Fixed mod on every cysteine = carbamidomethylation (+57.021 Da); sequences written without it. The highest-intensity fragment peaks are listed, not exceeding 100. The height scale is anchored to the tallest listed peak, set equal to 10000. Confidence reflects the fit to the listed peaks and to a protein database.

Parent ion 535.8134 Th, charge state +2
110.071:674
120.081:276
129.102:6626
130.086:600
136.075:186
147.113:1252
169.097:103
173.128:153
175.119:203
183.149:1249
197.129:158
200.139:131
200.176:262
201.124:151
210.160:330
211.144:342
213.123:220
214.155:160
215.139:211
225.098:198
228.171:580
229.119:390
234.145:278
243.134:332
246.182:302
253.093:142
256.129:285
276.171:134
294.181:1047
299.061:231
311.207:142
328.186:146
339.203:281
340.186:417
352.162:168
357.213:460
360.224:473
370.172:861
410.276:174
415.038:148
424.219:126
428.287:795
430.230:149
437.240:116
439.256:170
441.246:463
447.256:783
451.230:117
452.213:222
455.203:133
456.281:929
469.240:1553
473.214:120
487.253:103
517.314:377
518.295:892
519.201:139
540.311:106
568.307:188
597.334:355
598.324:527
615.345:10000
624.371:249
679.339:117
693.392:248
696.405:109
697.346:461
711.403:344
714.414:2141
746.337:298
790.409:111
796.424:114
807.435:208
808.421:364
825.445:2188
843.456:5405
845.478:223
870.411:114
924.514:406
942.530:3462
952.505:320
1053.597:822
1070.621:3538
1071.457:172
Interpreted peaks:
- 129.102: y1-H2O
- 130.086: y1-NH3
- 147.113: y1
- 169.097: PA internal
- 197.129: VP internal
- 200.176: a2
- 201.124: VE-CO internal
- 210.160: b2-H2O
- 211.144: b2-NH3
- 228.171: b2
- 229.119: VE internal
- 246.182: y2
- 256.129: PAS internal
- 328.186: VEV internal
- 339.203: b3-H2O
- 340.186: b3-NH3
- 357.213: b3
- 360.224: y3
- 370.172: PASN internal
- 428.287: a4
- 430.230: y4-NH3
- 439.256: b4-NH3
- 447.256: y4
- 456.281: b4
- 469.240: PASNV internal
- 518.295: y5
- 597.334: y6-H2O
- 598.324: y6-NH3
- 615.345: y6
- 624.371: b6
- 693.392: b7-H2O
- 696.405: y7-H2O
- 711.403: b7
- 714.414: y7
- 807.435: b8-H2O
- 808.421: b8-NH3
- 825.445: b8
- 843.456: y8
- 924.514: b9
- 942.530: y9
- 1070.621: parent
Assignment: KVEVPASNVK (confidence 99%)
Modified residues: none
Molecular formula: C47H83N13O15
Share of listed intensity explained: 81%
Bond coverage: 9 of 9
Neutral mass: 1069.612 Da
Order not shown by the fragments: none

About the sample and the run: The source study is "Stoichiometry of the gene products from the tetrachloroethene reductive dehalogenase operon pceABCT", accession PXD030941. The digestion used trypsin. Recorded on Orbitrap Exploris 480.